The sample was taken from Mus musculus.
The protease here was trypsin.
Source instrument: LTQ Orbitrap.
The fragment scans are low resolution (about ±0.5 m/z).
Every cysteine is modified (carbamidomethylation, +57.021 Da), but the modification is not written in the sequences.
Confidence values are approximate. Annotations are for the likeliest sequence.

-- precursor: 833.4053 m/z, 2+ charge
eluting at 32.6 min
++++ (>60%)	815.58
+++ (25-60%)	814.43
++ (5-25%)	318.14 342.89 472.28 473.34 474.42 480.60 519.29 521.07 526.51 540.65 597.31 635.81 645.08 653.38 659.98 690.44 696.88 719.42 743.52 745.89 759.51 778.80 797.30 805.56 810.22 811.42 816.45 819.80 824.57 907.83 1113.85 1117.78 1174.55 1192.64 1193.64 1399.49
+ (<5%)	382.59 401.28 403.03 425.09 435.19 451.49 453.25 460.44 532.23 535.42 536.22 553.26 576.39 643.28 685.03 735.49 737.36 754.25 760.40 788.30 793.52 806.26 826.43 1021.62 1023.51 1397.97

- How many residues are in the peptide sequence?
  Number of residues: 16.

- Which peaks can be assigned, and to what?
  553.26 y5; 690.44 y6; 805.56 y7; 1021.62 y9; 1192.64 y11; 653.38 y12(2+); 474.42 b5; 535.42 y5-H2O; 1117.78 y10-H2O; 1174.55 y11-H2O; 824.57 p-H2O(2+); 1193.64 y11 13C

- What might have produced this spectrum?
  SAAMLGNSEDHTALSR[+6.0201]
Estimated probability: 99%
Other possibilities: -

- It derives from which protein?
  Sorting nexin-2 (Snx2, Q9CWK8), residues 347 to 362.